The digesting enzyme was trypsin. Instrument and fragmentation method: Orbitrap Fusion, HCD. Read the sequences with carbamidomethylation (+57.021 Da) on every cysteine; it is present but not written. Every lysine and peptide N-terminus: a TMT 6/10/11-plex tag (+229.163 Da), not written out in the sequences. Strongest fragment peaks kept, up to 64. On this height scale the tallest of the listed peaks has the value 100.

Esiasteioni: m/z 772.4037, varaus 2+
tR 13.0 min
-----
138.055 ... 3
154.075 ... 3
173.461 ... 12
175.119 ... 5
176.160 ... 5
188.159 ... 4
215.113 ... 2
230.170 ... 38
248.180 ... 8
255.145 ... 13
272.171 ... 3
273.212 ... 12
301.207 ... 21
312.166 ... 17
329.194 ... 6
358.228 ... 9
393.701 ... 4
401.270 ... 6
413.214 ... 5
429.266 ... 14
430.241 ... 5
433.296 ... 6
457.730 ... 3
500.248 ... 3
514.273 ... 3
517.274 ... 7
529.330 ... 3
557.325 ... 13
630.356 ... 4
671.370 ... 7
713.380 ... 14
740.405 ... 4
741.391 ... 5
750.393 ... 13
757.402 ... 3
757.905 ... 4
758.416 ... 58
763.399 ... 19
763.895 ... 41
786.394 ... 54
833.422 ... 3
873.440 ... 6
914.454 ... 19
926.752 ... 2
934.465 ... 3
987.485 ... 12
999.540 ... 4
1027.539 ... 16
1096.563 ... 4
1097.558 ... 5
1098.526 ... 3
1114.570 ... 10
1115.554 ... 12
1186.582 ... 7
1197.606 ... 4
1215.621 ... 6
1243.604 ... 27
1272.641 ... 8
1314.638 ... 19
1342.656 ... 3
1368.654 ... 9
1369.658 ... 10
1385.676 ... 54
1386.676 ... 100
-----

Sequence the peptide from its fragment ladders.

In neutral form, the 2+ precursor at m/z 772.4037 has a mass of 1542.793 Da.

Beginning at water plus a proton (19.018), read the y ions from the C-terminus:
y1 175.119: +156.101 = R
y2 272.171: +97.052 = P
y3 329.194: +57.023 = G
y4 430.241: +101.047 = T
y5 517.274: +87.033 = S
y6 630.356: +113.082 = L/I
y7 758.416: +128.060 = Q
y8 873.440: +115.024 = D
y9 987.485: +114.045 = N
y10 1115.554: +128.069 = Q
y11 1186.582: +71.028 = A
y12 1243.604: +57.022 = G
Last y ion to whole peptide (MH+): 300.20 = A with the terminal +229.16

b ladder (N-terminus first), start = proton (1.007):
b1 301.207: +300.200 = A with the terminal +229.16
b2 358.228: +57.021 = G
b3 429.266: +71.038 = A
b4 557.325: +128.059 = Q
b5 671.370: +114.045 = N
b6 786.394: +115.024 = D
b7 914.454: +128.060 = Q
b8 1027.539: +113.085 = L/I
b9 1114.570: +87.031 = S
b10 1215.621: +101.051 = T
b11 1272.641: +57.020 = G
From the final b ion to the whole peptide (MH+ minus water): 253.15 = possibly P + R (order not shown)

The peptide matched here is AGAQNDQLSTGPR; its mass is calculated as 1542.795 Da. Telling L from I takes more than these masses.

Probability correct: 0.99
Identified fragments: 175.119 y1, 230.170 cleaved tag, 255.145 y2-NH3, 272.171 y2, 273.212 a1, 301.207 b1, 312.166 y3-NH3, 329.194 y3, 358.228 b2, 401.270 a3, 413.214 y4-NH3, 429.266 b3, 430.241 y4, 500.248 y5-NH3, 517.274 y5, 529.330 a4, 557.325 b4, 630.356 y6, 671.370 b5, 740.405 y7-H2O, 741.391 y7-NH3, 758.416 y7, 763.399 prec-H2O^2, 763.895 prec-NH3^2, 786.394 b6, 873.440 y8, 914.454 b7, 987.485 y9, 999.540 a8, 1027.539 b8, 1096.563 b9-H2O, 1097.558 b9-H2O M+1, 1098.526 y10-NH3, 1114.570 b9, 1115.554 y10, 1186.582 y11, 1197.606 b10-H2O, 1215.621 b10, 1243.604 y12, 1272.641 b11